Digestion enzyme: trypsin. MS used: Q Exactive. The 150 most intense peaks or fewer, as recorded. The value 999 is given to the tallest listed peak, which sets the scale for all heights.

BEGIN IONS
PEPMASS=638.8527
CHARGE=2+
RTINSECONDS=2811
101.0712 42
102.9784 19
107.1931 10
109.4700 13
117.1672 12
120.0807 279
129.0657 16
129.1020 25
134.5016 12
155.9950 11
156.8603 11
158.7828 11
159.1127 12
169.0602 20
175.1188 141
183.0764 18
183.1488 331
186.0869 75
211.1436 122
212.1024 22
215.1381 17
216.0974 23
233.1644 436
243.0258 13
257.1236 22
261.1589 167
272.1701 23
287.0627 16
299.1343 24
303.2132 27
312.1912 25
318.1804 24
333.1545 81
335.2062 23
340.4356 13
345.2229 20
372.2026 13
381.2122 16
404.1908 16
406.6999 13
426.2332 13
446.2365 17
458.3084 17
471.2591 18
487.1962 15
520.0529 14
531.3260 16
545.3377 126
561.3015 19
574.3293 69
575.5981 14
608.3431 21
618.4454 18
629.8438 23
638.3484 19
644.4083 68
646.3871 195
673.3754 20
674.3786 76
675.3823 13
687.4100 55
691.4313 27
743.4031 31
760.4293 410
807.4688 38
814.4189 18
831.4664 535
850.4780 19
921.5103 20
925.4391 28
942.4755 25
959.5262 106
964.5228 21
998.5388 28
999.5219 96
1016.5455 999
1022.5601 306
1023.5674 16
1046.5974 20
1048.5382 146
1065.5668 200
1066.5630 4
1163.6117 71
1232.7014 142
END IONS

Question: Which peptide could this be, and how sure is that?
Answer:
#1 IFGQANTSLK(ac)R | almost certain, 99%

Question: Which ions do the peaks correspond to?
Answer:
101.0712 immonium Q
120.0807 immonium F
175.1188 y1
186.0869 GQ internal
216.0974 NT internal
233.1644 a2
257.1236 GQA internal
261.1589 b2
318.1804 b3
333.1545 FGQ internal
345.2229 y2
372.2026 y6-NH3^2
404.1908 FGQA internal
446.2365 b4
458.3084 y3
471.2591 y8-H2O^2
545.3377 y4
629.8438 p-H2O^2
646.3871 y5
743.4031 y6-NH3
760.4293 y6
831.4664 y7
959.5262 y8
998.5388 y9-H2O
999.5219 y9-NH3
1016.5455 y9
1163.6117 y10

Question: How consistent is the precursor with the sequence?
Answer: Computed m/z 638.8540, giving -2.1 ppm error.

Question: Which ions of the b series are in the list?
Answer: b2, b3 and b4.

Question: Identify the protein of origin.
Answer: Long-chain-fatty-acid--CoA ligase 1 (Acsl1, P41216), residues 378 to 388.

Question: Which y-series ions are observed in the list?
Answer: y1, y2, y3, y4, y5, y6, y7, y8, y9 and y10.